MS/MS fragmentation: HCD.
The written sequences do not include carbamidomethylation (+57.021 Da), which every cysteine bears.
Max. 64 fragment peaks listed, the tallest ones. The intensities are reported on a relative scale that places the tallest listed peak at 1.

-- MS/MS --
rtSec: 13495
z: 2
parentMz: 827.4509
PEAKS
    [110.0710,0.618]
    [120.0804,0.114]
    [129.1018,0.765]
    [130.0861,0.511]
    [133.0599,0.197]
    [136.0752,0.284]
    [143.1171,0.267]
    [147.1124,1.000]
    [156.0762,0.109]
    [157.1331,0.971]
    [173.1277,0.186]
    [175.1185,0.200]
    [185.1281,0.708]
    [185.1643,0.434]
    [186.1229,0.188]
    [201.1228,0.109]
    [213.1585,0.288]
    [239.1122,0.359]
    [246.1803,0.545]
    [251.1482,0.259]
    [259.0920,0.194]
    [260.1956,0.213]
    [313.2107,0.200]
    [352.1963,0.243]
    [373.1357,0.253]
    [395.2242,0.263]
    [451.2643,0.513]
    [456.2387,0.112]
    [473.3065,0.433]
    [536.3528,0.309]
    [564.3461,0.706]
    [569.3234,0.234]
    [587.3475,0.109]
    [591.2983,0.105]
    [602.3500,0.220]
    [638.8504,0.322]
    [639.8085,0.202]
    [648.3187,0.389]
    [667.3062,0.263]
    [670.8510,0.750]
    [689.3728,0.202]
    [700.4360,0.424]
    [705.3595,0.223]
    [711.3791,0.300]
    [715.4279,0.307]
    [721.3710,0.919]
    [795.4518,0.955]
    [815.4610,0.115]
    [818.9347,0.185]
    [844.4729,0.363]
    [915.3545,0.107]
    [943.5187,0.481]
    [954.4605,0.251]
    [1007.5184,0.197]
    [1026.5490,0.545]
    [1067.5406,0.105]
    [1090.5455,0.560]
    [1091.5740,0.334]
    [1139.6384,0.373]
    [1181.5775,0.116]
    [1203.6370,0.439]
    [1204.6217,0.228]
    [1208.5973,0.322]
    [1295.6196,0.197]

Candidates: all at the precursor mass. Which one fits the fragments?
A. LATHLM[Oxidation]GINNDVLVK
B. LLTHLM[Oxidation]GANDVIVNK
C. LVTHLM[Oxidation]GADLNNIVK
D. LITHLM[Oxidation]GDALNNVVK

LVTHLM[Oxidation]GADLNNIVK (C). Tally of matched b and y ions: 5 for A, 4 for B, 21 for C and 2 for D.

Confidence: firm
Labelled peaks:
ion	m/z
y1	147.1124
y2	246.1803
y4	473.3065
y5	587.3475
y6	700.4360
y7	815.4610
y9	943.5187
y10	1090.5455
y11	1203.6370
y12++	670.8510
y13++	721.3710
b2	213.1585
b4	451.2643
b5	564.3461
b6	711.3791
b9	954.4605
b10	1067.5406
b11	1181.5775
b11++	591.2983
b12	1295.6196
b12++	648.3187
y1-H2O	129.1018
y1-NH3	130.0861
y10-CH4SO	1026.5490
y11-CH4SO	1139.6384
y12-CH4SO++	638.8504
y13-CH4SO++	689.3728
b12-NH3++	639.8085
a2	185.1643
a5	536.3528
prec-CH4SO++	795.4518
prec-NH3++	818.9347
internal-VT-CO	173.1277
internal-VT	201.1228
internal-TH	239.1122
internal-HL	251.1482
internal-THL	352.1963
Imm-H	110.0710